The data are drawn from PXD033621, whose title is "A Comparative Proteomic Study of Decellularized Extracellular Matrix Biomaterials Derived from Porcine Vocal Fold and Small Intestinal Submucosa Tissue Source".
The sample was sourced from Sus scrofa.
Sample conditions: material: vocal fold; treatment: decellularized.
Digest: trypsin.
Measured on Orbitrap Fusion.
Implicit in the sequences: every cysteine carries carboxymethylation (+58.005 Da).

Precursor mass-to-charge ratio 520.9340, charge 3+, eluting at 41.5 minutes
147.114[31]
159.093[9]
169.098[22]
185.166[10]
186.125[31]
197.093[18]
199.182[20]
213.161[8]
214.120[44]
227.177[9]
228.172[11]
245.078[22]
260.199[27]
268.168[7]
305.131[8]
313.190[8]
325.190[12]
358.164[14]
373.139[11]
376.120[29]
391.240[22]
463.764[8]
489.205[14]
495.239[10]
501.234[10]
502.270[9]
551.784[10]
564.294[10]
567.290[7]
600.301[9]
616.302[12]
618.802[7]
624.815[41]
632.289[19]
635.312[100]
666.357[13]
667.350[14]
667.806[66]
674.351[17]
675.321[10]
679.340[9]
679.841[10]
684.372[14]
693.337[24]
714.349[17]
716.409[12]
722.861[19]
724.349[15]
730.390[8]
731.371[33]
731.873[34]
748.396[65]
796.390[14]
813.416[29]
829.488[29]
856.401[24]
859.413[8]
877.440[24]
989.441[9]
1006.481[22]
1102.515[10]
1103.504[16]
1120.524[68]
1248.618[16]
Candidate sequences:
- VNVKNEEIDEMIK (almost certain)
PTMs: none; Calculated monoisotopic mass: 1559.7865 Da; Intensity explained: 68%; Backbone bonds with an ion: 11 of 12; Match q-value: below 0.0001; Precursor neutral mass: 1559.780 Da; Order not shown by the fragments: D9-E10
Matched peaks: {"147.114": "y_1", "186.125": "a_2", "197.093": "b_2-NH3", "214.120": "b_2", "228.172": "int VK", "245.078": "int DE", "260.199": "y_2", "313.190": "b_3", "358.164": "int EID", "373.139": "int NEE", "376.120": "int DEM", "391.240": "y_3", "489.205": "int IDEM", "501.234": "int KNEE", "502.270": "y_4-H2O", "616.302": "y_10-NH3(2+)", "624.815": "y_10(2+)", "635.312": "y_5", "666.357": "b_6-H2O", "667.350": "b_6-NH3", "674.351": "y_11(2+)", "684.372": "b_6", "722.861": "y_12-NH3(2+)", "730.390": "y_6-H2O", "731.371": "y_12(2+)", "731.873": "y_12(2+) iso1", "748.396": "y_6", "796.390": "b_7-NH3", "813.416": "b_7", "877.440": "y_7", "1006.481": "y_8", "1102.515": "y_9-H2O", "1103.504": "y_9-NH3", "1120.524": "y_9", "1248.618": "y_10"}